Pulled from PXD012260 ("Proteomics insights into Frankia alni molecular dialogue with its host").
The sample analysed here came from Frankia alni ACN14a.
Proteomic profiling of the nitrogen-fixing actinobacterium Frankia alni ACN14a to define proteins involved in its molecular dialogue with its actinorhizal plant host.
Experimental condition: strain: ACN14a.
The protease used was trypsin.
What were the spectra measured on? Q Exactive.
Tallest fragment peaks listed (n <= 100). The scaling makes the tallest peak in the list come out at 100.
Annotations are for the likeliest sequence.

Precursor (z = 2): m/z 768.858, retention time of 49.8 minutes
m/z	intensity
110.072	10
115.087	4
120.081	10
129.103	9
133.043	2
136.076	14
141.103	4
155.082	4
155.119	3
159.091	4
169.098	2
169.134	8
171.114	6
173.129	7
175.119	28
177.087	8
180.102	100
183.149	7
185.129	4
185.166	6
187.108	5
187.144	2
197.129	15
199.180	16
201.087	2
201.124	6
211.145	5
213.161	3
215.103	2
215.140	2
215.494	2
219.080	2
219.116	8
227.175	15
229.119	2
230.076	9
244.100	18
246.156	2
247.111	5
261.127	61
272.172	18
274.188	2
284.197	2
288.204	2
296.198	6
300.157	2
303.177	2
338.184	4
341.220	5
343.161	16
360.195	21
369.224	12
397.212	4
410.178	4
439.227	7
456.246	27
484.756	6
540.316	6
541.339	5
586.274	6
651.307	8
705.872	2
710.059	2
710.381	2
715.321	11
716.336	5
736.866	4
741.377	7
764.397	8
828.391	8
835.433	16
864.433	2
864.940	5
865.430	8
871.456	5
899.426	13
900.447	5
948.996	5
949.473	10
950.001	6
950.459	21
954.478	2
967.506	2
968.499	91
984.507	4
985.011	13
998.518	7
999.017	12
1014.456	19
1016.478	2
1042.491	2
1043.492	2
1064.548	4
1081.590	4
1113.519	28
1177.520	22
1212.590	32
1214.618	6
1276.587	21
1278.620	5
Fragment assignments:
y1: 175.119
y2: 338.184
y3: 439.227
y6: 828.391
y7: 899.426
y8: 1014.456
y9: 1177.520
y10: 1276.587
b2: 261.127
b3: 360.195
y5-CH4SO: 651.307
y6-CH4SO: 764.397
y7-CH4SO: 835.433
y8-CH4SO: 950.459
y9-CH4SO: 1113.519
y10-CH4SO: 1212.590
b2-CH4SO: 197.129
b3-CH4SO: 296.198
int(DAL): 300.157
immonium Y: 136.076
Best candidate: LM(+15.99)VYDALEM(+15.99)TYR, probability 99%
PTMs: oxidation on M2 and oxidation on M9 | Share of listed intensity explained: 35% | Bond coverage: 8 of 11 | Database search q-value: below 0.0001 | Order not fixed by the main ion series: L1-M2, L7-M9